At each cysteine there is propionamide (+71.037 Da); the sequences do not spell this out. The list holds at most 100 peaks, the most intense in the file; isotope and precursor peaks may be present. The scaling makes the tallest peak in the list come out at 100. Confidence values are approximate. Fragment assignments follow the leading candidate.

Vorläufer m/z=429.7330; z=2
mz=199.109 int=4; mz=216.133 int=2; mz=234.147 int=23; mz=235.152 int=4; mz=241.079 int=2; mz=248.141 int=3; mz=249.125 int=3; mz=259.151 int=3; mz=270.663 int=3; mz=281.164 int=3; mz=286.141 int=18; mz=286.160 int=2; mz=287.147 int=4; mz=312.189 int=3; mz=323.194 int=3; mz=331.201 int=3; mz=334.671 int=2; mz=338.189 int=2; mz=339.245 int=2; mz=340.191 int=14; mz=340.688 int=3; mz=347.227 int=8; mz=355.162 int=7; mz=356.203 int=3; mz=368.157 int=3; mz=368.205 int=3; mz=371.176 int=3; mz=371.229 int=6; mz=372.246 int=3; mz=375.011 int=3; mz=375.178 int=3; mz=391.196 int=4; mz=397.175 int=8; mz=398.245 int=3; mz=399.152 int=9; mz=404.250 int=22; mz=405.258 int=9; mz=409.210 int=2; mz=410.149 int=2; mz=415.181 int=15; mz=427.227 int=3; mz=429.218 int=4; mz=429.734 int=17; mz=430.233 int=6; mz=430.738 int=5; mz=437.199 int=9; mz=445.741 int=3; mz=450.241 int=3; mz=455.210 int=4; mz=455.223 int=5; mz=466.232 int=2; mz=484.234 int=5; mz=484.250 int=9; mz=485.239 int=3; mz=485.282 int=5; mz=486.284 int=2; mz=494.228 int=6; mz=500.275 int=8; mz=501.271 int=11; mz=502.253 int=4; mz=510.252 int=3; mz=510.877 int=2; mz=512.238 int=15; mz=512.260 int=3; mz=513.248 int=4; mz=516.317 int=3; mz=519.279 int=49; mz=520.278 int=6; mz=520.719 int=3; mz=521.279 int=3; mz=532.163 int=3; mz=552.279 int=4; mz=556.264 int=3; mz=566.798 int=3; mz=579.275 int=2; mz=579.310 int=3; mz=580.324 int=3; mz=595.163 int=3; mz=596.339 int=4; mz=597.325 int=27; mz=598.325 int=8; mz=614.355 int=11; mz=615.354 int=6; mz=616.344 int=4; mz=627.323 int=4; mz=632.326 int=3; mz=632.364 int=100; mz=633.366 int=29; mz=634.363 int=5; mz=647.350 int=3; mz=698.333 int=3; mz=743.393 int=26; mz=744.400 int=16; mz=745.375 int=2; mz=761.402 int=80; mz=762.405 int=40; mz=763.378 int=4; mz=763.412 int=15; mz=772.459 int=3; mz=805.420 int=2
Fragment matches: 234.147 is y(2) +SK, 347.227 is y(3) +L, 404.250 is y(4) +G, 519.279 is y(5) +D, 632.364 is y(6) +I, 761.402 is y(7) +E, 340.191 is b(3) +PEI, 455.210 is b(4) +D, 512.238 is b(5) +G, 216.133 is y(2)-H2O, 501.271 is y(5)-H2O, 502.253 is y(5)-NH3, 614.355 is y(6)-H2O, 743.393 is y(7)-H2O, 437.199 is b(4)-H2O, 494.228 is b(5)-H2O, 199.109 is a(2), 312.189 is a(3), 429.734 is parent²⁺, 286.141 is internal IDG, 415.181 is internal EIDG, 235.152 is y(2) iso1, 287.147 is internal IDG iso1, 430.233 is parent²⁺ iso1, 430.738 is parent²⁺ iso2, 520.278 is y(5) iso1, 521.279 is y(5) iso2, 615.354 is y(6)-H2O iso1, 633.366 is y(6) iso1, 744.400 is y(7)-H2O iso1, 762.405 is y(7) iso1, 763.412 is y(7) iso2
What it could be: {"PEIDGLSK": "99%"}
Modified residues: none
Molecular formula: C37H63N9O14
Monoisotopic mass: 857.4494 Da
Precursor mass error: +2.3 ppm
Matched intensity: 68%
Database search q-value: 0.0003
Observed mass: 857.451 Da
Termini: one end was not made by the enzyme

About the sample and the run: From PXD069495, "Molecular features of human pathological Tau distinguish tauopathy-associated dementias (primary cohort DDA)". Taxonomy: Homo sapiens. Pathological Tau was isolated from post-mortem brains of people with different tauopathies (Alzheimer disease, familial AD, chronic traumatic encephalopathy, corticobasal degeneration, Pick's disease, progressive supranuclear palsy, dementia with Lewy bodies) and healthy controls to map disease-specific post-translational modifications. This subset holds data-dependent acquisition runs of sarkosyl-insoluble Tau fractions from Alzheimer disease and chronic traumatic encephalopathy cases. Sample details: material: cerebral cortex; clinical group: chronic traumatic encephalopathy; extract: sarkosyl-insoluble fraction. Proteins were cut into peptides with trypsin. The mass spectrometer used for acquisition was timsTOF Pro.